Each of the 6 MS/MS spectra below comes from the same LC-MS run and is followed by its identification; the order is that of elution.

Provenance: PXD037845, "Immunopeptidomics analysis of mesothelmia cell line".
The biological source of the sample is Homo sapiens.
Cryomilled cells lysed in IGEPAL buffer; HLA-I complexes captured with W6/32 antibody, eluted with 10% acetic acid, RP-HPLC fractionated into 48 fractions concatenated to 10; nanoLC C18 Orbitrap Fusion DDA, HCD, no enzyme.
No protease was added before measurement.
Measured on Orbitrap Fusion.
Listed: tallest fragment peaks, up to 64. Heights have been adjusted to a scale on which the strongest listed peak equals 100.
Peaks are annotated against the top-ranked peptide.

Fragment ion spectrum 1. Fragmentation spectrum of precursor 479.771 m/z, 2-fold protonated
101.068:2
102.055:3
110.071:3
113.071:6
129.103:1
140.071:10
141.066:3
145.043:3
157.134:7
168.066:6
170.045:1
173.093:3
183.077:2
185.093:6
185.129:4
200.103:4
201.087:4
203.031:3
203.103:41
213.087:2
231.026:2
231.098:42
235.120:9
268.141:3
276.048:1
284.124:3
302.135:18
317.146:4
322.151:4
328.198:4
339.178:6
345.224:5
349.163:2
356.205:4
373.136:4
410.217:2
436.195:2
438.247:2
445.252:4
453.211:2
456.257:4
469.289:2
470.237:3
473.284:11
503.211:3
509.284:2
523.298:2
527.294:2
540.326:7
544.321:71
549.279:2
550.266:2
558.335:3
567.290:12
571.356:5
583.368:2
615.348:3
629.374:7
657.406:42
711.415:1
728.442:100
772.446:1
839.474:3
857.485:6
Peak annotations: 102.055: imm(E), 157.134: int(AI-CO), 173.093: int(EA-CO), 183.077: int(EA-H2O), 185.129: int(AI), 200.103: int(AQ), 201.087: int(EA), 203.103: a2, 213.087: b2-H2O, 231.098: b2, 284.124: b3-H2O, 302.135: b3, 328.198: y3-NH3, 345.224: y3, 356.205: int(AQR), 456.257: y4-NH3, 469.289: int(IAQR), 473.284: y4, 527.294: y5-NH3, 544.321: y5, 657.406: y6, 711.415: y7-NH3, 728.442: y7, 839.474: y8-H2O, 857.485: y8
Possible identities: {"TEAIAQRAV": "confident, 99%"}
Calculated monoisotopic mass: 957.5243 Da
Explained intensity: 73%
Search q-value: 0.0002
Protein match: Conserved oligomeric Golgi complex subunit 5 (COG5, Q9UP83)
Order taken from the database: R7-V9

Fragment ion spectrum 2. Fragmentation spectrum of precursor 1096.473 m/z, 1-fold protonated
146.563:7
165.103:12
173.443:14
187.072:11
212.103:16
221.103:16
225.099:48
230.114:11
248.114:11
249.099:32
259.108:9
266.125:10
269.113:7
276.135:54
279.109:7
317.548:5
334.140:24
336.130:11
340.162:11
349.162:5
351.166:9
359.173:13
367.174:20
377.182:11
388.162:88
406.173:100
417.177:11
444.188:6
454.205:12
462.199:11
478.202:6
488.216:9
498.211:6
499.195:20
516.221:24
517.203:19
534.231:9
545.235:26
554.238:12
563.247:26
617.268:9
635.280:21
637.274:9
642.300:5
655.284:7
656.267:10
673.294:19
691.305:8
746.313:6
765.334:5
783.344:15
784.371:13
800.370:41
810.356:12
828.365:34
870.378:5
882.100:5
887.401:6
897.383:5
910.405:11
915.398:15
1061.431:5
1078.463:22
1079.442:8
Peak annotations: 187.072: b2, 212.103: int(QT-H2O), 225.099: int(HS), 230.114: int(QT), 266.125: int(QH), 269.113: y2, 276.135: int(FQ), 334.140: b3, 349.162: int(TQH-H2O), 359.173: int(FQT-H2O), 367.174: int(TQH), 377.182: int(FQT), 388.162: y3-H2O, 406.173: y3, 444.188: b4-H2O, 454.205: int(TQHS), 462.199: b4, 516.221: y4-H2O, 517.203: y4-NH3, 534.231: y4, 545.235: b5-H2O, 563.247: b5, 617.268: y5-H2O, 635.280: y5, 673.294: b6-H2O, 691.305: b6, 746.313: y6-NH3, 800.370: a7, 810.356: b7-H2O, 828.365: b7, 887.401: a8, 897.383: b8-H2O, 910.405: y7, 915.398: b8, 1078.463: p-H2O, 1079.442: p-NH3
Possible identities: {"GEFQTQHSY": "confident, 99%"}
Calculated monoisotopic mass: 1095.4621 Da
Explained intensity: 73%
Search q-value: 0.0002
Protein match: Spatacsin (SPG11, Q96JI7)
Order taken from the database: G1-E2

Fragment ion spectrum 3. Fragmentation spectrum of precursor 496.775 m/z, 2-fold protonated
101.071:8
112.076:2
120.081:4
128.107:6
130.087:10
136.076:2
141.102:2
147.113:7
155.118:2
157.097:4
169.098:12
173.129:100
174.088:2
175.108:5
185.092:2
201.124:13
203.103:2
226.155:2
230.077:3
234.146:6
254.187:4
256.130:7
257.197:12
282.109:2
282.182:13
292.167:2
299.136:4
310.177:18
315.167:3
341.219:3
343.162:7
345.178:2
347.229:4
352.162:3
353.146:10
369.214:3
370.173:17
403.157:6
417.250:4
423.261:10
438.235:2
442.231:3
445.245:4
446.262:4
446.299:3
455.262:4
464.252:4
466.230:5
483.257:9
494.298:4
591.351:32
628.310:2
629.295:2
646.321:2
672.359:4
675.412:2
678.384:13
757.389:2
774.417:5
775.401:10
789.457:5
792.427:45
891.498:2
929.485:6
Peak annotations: 130.087: y1-NH3, 136.076: imm(Y), 141.102: int(PA-CO), 147.113: y1, 157.097: int(SP-CO), 169.098: int(PA), 173.129: a2, 185.092: int(SP), 201.124: b2, 256.130: int(SPA), 282.182: int(PAI), 292.167: y2-H2O, 299.136: int(NSP), 310.177: y2, 315.167: b3, 369.214: int(SPAI), 370.173: int(NSPA), 423.261: y3, 445.245: int(PAIY), 494.298: y4, 591.351: y5, 678.384: y6, 774.417: y7-H2O, 775.401: y7-NH3, 792.427: y7, 891.498: y8
Possible identities: {"TVNSPAIYK": "confident, 99%"}
Calculated monoisotopic mass: 991.5338 Da
Explained intensity: 68%
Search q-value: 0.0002
Protein match: Probable U3 small nucleolar RNA-associated protein 11 (UTP11, Q9Y3A2)
Order taken from the database: none

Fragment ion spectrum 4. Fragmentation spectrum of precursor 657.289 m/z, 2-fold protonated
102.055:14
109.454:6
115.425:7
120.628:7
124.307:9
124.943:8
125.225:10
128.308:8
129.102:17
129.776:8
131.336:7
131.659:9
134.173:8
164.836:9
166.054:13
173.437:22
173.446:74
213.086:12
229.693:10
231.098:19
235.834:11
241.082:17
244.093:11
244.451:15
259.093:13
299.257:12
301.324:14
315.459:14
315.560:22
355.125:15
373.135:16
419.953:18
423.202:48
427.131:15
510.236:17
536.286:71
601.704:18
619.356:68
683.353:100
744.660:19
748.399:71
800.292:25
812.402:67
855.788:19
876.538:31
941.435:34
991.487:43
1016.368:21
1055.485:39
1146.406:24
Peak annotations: 102.055: a1, 166.054: y1, 231.098: a2, 241.082: b2-H2O, 259.093: b2, 355.125: b3-H2O, 373.135: b3, 423.202: y3, 536.286: y4, 619.356: y5-CH4SO, 683.353: y5, 748.399: y6-CH4SO, 812.402: y6, 941.435: y7, 991.487: y8-CH4SO, 1055.485: y8
Possible identities: {"EENEEFLRTM[+15.9949]": "confident, 99%"}
Calculated monoisotopic mass: 1312.5605 Da
Explained intensity: 55%
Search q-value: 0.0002
Protein match: Multifunctional methyltransferase subunit TRM112-like protein (TRMT112, Q9UI30)
Order taken from the database: R8-T9

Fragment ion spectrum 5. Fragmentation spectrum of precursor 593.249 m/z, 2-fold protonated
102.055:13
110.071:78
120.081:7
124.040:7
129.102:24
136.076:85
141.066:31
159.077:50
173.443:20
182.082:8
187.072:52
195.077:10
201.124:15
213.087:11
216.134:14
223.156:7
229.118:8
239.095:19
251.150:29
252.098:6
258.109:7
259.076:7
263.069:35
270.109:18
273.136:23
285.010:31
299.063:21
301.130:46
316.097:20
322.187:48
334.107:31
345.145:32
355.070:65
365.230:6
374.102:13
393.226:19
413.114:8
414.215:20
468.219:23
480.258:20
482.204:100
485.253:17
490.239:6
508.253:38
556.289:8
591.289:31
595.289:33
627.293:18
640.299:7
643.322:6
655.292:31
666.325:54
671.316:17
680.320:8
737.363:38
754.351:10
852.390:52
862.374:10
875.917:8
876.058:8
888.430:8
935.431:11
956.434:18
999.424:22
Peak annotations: 102.055: imm(E), 110.071: imm(H), 136.076: imm(Y), 159.077: a2, 182.082: y1, 187.072: b2, 223.156: int(LH-CO), 251.150: int(LH), 258.109: int(DAA), 263.069: int(M[+15.9949]D), 270.109: b3-CH4SO, 273.136: int(HY-CO), 301.130: int(HY), 316.097: b3-H2O, 322.187: int(ALH), 334.107: b3, 345.145: y2, 393.226: int(AALH), 414.215: int(LHY), 482.204: y3, 485.253: int(ALHY), 595.289: y4, 640.299: b7-CH4SO, 666.325: y5, 737.363: y6, 852.390: y7, 935.431: y8-CH4SO, 999.424: y8
Possible identities: {"GEM[+15.9949]DAALHYY": "confident, 99%"}
Calculated monoisotopic mass: 1184.4808 Da
Explained intensity: 62%
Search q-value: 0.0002
Protein match: Intraflagellar transport protein 140 homolog (IFT140, Q96RY7)
Order taken from the database: G1-E2

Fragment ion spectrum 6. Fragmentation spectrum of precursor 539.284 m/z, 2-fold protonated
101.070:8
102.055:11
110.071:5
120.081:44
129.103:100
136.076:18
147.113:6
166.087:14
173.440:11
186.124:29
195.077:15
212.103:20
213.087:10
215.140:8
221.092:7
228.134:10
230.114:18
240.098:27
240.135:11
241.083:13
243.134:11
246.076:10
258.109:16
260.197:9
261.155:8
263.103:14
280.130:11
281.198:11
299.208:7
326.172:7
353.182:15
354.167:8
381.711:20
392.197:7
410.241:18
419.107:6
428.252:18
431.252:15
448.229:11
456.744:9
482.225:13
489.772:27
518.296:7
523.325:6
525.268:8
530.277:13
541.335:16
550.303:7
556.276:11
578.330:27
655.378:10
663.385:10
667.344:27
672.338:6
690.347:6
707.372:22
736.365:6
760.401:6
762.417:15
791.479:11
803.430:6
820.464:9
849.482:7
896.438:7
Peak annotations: 101.070: a1, 102.055: imm(E), 120.081: imm(F), 166.087: y1, 230.114: a2, 240.098: b2-H2O, 241.083: b2-NH3, 258.109: b2, 261.155: y4²⁺, 263.103: y2-NH3, 280.130: y2, 299.208: int(GKL), 353.182: b3-H2O, 354.167: b3-NH3, 428.252: int(LEGK), 448.229: b8-NH3²⁺, 456.744: b8²⁺, 482.225: b4-H2O, 530.277: p-H2O²⁺, 578.330: y5, 667.344: b6-H2O, 690.347: y6-NH3, 707.372: y6, 803.430: y7-NH3, 820.464: y7
Possible identities: {"QELEGKLNF": "confident, 99%"}
Calculated monoisotopic mass: 1076.5502 Da
Explained intensity: 42%
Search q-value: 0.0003
Protein match: Apolipoprotein L2 (APOL2, Q9BQE5)
Order taken from the database: Q1-E2, K6-L7